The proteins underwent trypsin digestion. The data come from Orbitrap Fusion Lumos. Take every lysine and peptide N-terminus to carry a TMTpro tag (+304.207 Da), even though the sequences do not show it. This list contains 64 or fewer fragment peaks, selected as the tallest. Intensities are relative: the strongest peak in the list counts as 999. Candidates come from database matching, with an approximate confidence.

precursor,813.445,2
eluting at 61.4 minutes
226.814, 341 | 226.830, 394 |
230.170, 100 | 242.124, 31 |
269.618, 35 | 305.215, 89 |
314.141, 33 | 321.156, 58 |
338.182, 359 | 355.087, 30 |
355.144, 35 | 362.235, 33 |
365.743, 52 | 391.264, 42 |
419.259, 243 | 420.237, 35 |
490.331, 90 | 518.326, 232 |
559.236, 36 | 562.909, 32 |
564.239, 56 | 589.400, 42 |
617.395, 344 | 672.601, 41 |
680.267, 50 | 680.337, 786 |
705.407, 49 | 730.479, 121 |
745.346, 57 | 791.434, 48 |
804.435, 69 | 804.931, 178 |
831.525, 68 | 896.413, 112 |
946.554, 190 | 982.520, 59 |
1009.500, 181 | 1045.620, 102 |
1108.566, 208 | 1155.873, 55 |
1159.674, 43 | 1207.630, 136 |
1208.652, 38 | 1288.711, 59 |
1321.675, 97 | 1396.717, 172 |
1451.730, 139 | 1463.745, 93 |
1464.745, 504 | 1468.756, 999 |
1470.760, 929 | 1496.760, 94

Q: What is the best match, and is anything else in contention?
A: NVVITDVNEYR - 99%

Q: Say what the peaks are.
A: intact tag 305.22, y2-NH3 321.16, y2 338.18, a1 391.26, b1 419.26, a2 490.33, b2 518.33, y4-NH3 564.24, a3 589.40, b3 617.40, y5 680.34, b4 730.48, prec-H2O(2+) 804.44, prec-NH3(2+) 804.93, b5 831.53, y7 896.41, b6 946.55, y8 1009.50, b7 1045.62, y9 1108.57, b8 1159.67, y10 1207.63, b9 1288.71